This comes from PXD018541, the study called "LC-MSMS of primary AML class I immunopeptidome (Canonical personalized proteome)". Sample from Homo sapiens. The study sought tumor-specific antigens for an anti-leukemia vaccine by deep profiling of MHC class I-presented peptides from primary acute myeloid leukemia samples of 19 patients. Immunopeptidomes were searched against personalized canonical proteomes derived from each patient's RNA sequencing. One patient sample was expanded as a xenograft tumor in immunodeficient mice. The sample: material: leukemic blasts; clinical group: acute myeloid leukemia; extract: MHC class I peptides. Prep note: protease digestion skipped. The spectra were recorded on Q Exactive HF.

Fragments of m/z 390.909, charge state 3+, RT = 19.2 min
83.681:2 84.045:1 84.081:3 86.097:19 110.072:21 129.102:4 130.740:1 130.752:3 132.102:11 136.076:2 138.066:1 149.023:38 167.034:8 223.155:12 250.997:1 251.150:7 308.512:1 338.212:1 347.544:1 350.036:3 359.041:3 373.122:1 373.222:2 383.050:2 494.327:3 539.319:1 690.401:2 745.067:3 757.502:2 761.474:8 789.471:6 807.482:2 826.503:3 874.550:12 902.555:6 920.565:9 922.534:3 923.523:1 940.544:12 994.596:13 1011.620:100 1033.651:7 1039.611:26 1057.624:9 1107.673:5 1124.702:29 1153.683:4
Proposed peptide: HIYKRKNVL (99%)
Modified residues: none | Chemical formula: C54H91N17O12 | Explained intensity: 57% | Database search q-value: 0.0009 | Protein: DGAT1/2-independent enzyme synthesizing storage lipids (TMEM68, Q96MH6) | Taxon: Homo sapiens | Neutral mass: 1169.705 Da | Residues whose order the peaks leave open: K4-K6
Interpreted peaks:
83.681 2 ?
84.045 1 ?
84.081 3 immonium K-NH3
86.097 19 immonium L/I
110.072 21 immonium H
129.102 4 ?
130.740 1 ?
130.752 3 ?
132.102 11 y1
136.076 2 immonium Y
138.066 1 ?
149.023 38 ?
167.034 8 ?
223.155 12 a2
250.997 1 ?
251.150 7 b2
308.512 1 ?
338.212 1 ?
347.544 1 ?
350.036 3 ?
359.041 3 ?
373.122 1 ?
373.222 2 ?
383.050 2 ?
494.327 3 ?
539.319 1 ?
690.401 2 ?
745.067 3 ?
757.502 2 y6
761.474 8 ?
789.471 6 ?
807.482 2 ?
826.503 3 b6
874.550 12 ?
902.555 6 ?
920.565 9 y7
922.534 3 b7-H2O
923.523 1 b7-NH3
940.544 12 b7
994.596 13 ?
1011.620 100 a8
1033.651 7 y8
1039.611 26 b8
1057.624 9 ?
1107.673 5 ?
1124.702 29 ?
1153.683 4 ?